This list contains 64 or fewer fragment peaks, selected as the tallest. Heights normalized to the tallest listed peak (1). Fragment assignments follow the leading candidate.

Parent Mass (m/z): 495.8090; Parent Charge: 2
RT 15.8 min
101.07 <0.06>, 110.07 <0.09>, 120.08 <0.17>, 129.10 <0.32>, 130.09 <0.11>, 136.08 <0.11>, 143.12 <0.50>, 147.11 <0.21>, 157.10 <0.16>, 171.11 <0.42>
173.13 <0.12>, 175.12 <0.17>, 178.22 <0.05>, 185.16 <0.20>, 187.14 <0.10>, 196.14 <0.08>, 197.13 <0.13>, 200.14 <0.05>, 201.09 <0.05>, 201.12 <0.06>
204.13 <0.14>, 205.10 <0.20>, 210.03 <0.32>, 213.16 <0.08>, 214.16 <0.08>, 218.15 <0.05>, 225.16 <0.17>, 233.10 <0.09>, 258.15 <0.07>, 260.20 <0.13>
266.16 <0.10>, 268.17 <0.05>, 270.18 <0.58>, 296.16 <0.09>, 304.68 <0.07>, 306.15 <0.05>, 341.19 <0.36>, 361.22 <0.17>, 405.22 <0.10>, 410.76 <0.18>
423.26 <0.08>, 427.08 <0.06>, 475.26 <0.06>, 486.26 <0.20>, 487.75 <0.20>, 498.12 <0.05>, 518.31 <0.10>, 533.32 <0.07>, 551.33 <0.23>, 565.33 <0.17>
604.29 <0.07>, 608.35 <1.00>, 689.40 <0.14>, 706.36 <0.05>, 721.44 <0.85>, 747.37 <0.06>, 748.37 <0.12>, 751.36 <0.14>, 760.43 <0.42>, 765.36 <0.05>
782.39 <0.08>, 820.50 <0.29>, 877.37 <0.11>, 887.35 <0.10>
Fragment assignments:
147.11 y1+
341.19 y2+
551.33 y4+
608.35 y5+
304.68 y5++
721.44 y6+
361.22 y6++
820.50 y7+
410.76 y7++
171.11 b2+
270.18 b3+
129.10 y1-H2O+
130.09 y1-NH3+
533.32 y4-H2O+
143.12 a2+
185.16 internal LV-CO
213.16 internal LV
268.17 internal LGP
405.22 internal PIH(cam)
110.07 Imm-H
Suggested sequence: GLVLGPIH(cam)K - 75%
Neutral mass: 989.603 Da

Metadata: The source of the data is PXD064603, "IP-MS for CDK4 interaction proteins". The origin of the sample is Homo sapiens. Experimental condition: strain: HEK-293T; material: cells; genotype: Flag-CDK4 overexpression; treatment: anti-Flag immunoprecipitation; time: 48 h after transfection; extract: Flag M2-agarose pull-down, SDS-PAGE. Digested with trypsin. Instrument: Orbitrap Fusion Lumos; fragmentation: HCD.